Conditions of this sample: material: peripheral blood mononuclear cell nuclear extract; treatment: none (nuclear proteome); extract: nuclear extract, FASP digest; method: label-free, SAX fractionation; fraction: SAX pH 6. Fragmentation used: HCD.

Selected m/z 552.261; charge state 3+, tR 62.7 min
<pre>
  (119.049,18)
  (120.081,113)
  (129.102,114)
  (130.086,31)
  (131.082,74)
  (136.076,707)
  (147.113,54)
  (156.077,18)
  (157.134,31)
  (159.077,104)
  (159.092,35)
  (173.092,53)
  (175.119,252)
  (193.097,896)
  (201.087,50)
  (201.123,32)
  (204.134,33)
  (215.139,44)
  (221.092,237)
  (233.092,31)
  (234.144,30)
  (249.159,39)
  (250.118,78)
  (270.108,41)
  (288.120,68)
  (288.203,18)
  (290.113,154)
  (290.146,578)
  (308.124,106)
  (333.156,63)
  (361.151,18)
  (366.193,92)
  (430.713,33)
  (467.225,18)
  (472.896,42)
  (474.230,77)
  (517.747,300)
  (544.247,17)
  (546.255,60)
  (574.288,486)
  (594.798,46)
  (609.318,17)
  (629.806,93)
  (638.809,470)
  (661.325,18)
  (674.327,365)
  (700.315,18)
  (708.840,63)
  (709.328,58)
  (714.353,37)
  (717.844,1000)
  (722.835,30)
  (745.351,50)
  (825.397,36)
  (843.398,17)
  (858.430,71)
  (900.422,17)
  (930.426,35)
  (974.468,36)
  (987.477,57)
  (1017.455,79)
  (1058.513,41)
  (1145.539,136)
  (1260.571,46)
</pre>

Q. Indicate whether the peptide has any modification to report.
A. Negative.

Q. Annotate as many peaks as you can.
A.
mz,ion
175.119,y1
290.146,y2
366.193,y6²⁺
430.713,y7²⁺
474.230,y8²⁺
517.747,y9²⁺
574.288,y10²⁺
638.809,y11²⁺
674.327,y12²⁺
717.844,y13²⁺
221.092,b2
308.124,b3
544.247,y4-NH3
714.353,y6-NH3
843.398,y7-NH3
930.426,y8-NH3
1017.455,y9-NH3
629.806,y11-H2O²⁺
708.840,y13-H2O²⁺
709.328,y13-NH3²⁺
290.113,b3-H2O
361.151,b4-H2O
193.097,a2
546.255,precursor-H2O³⁺
131.082,SA-CO internal
159.077,SA internal
173.092,AE-CO internal
201.087,AE internal
201.123,LS internal
270.108,SAE-H2O internal
288.120,SAE internal
136.076,imm Y

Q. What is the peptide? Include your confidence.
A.
- GYSAELSSEGIRDDR	0.99

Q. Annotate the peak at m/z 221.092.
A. At m/z 221.092 the ion is b2, which denotes the first 2 residues (GY), charge 1+.

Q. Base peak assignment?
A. The ion observed at m/z 717.844 is y13²⁺. It represents the last 13 residues (SAELSSEGIRDDR), charge 2+.

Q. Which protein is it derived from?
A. Ezrin (EZR, P15311), residues 498 to 512.